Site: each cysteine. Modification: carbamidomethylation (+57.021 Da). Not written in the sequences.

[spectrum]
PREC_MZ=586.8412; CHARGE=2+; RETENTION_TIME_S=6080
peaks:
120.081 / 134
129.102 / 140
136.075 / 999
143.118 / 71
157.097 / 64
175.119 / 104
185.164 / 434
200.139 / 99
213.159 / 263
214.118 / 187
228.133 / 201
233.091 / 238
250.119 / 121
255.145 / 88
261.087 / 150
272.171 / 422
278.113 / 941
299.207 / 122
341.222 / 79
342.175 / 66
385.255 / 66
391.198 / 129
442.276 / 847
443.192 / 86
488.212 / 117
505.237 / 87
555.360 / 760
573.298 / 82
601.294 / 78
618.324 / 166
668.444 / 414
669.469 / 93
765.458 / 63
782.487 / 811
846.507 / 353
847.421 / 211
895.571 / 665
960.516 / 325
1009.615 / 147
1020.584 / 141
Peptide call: YNLNLIGIPR, 99%
Elemental formula: C54H89N15O14 | Precursor mass error: -3.0 ppm | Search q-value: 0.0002 | Order taken from the database: none
Identified fragments: 175.119 is y1 +R | 272.171 is y2 +P | 385.255 is y3 +I | 442.276 is y4 +G | 555.360 is y5 +I | 668.444 is y6 +L | 782.487 is y7 +N | 895.571 is y8 +L | 1009.615 is y9 +N | 278.113 is b2 +YN | 391.198 is b3 +L | 505.237 is b4 +N | 618.324 is b5 +L | 255.145 is y2-NH3 | 765.458 is y7-NH3 | 261.087 is b2-NH3 | 488.212 is b4-NH3 | 601.294 is b5-NH3 | 250.119 is a2 | 200.139 is int NL-CO | 228.133 is int NL | 342.175 is int NLN | 136.075 is imm Y

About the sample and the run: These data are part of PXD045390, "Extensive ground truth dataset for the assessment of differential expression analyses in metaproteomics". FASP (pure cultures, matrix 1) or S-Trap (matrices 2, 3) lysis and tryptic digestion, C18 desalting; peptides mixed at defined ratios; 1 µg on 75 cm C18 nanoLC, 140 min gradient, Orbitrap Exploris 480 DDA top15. Digest: trypsin. Instrument: Orbitrap Exploris 480 (fragmentation by HCD).